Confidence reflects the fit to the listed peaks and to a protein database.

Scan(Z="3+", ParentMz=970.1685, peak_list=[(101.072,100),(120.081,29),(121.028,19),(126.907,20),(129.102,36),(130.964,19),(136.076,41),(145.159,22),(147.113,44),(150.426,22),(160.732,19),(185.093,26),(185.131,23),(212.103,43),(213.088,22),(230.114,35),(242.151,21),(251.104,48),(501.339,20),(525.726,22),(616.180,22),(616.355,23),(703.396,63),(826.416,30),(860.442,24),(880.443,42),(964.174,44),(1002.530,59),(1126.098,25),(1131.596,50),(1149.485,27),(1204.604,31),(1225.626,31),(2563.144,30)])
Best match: QTTESLQEVHAQLQALEDAISDQILK
Match confidence: good, 90%
Mass error: +0.4 ppm; Explained intensity: 58%; Backbone bonds with an ion: 7 of 25; Protein's organism: Trypanosoma brucei; Order taken from the database: Q1-T2, T3-L16, D18-I20, Q23-L25
Identified fragments:
101.072	a1
129.102	y1-H2O
147.113	y1
185.131	AL internal
212.103	b2-H2O
213.088	b2-NH3
230.114	b2
242.151	LQ internal
501.339	y4
616.355	y5
703.396	y6
880.443	b16-H2O++
964.174	p-H2O+++
1002.530	y9
1131.596	y10
1204.604	b22++

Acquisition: This one is from Trypanosoma brucei. Sample details: material: cells; time: bloodstream form. Proteins were cut into peptides with trypsin. The data come from Q Exactive. These are deconvoluted peaks, so an ion of higher charge, the precursor included, can appear at its 1+ m/z.